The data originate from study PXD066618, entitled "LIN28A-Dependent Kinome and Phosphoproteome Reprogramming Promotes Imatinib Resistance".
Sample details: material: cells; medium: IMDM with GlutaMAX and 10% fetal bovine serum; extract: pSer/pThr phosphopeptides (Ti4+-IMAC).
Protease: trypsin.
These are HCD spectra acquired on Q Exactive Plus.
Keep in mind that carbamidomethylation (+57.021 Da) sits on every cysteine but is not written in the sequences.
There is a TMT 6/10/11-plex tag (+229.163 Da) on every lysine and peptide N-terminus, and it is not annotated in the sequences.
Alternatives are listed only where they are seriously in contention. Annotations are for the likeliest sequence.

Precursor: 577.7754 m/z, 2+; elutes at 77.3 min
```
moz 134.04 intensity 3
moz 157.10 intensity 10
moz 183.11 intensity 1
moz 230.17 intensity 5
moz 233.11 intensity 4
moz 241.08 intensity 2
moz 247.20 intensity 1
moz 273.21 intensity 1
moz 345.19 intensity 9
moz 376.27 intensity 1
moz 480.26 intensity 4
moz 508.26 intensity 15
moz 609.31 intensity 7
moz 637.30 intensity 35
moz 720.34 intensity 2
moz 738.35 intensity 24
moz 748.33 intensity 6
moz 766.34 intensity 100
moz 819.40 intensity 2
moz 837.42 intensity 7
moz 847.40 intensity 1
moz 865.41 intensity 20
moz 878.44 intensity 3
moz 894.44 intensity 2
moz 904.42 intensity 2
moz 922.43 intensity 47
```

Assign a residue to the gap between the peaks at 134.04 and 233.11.
A residue mass of 99.07, that of valine (V), matches the observed gap of 99.07.

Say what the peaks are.
766.34 b4 | 922.43 b6 | 637.30 b3 | 738.35 a4 | 865.41 b5 | 508.26 b2 | 157.10 internal VG | 345.19 b1 | 837.42 a5 | 609.31 a3 | 748.33 b4-H2O | 230.17 tag ion | 233.11 y2 | 480.26 a2 | 134.04 y1 | 904.42 b6-H2O | 894.44 a6 | 847.40 b5-H2O

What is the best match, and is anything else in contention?
* DYEEVGVD	confident, 99%

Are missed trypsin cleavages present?
No missed cleavages.

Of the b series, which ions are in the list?
b1, b2, b3, b4, b5 and b6.

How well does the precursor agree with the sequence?
The expected m/z is 577.7744, making the error +1.8 ppm.

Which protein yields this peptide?
Tubulin alpha-1A chain (TUBA1A, Q71U36), residues 431 to 438; number of other genes with the same peptide: 2.